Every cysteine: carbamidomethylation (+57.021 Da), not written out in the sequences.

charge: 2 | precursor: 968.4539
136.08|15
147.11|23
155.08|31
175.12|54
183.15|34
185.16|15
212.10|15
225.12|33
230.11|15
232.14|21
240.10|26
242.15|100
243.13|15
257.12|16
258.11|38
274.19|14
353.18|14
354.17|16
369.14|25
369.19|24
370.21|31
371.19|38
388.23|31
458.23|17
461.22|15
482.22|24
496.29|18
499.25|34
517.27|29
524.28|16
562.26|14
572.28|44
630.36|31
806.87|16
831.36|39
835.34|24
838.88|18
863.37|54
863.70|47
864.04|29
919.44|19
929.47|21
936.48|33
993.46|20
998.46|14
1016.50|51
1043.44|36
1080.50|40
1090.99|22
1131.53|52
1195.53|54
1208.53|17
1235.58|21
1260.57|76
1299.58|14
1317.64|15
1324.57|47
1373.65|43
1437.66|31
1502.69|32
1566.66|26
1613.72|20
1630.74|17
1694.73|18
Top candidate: IQQELEDSSM(ox)ELENVR
Match probability: 99%
Chemical formula: C78H130N22O33S; Theoretical neutral mass: 1934.8891 Da; Bonds covered: 12 of 15; Source protein: Myosin-11 (nmy-1, Q20641); Protein positions: 1422-1437
Fragment matches: 175.12 -> y1, 225.12 -> b2-NH3, 242.15 -> b2, 274.19 -> y2, 353.18 -> b3-NH3, 370.21 -> b3, 371.19 -> int. QEL, 388.23 -> y3, 482.22 -> b4-NH3, 499.25 -> b4, 517.27 -> y4, 630.36 -> y5, 838.88 -> y14-H2O++, 929.47 -> y8-CH4SO, 993.46 -> y8, 1016.50 -> y9-CH4SO, 1080.50 -> y9, 1131.53 -> y10-CH4SO, 1195.53 -> y10, 1260.57 -> y11-CH4SO, 1324.57 -> y11, 1373.65 -> y12-CH4SO, 1437.66 -> y12, 1502.69 -> y13-CH4SO, 1694.73 -> y14

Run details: The study's record names Caenorhabditis elegans and Homo sapiens. Worm lysates were used for GFP-Trap or UV-crosslinked biotinylated-probe mRNA pull-down. Bound proteins were digested on-bead with the iST kit (trypsin) and measured label-free on a Q Exactive HF. Peptides were generated by digestion with trypsin. The peptide ions were fragmented by HCD; the mass spectrometer was Q Exactive HF.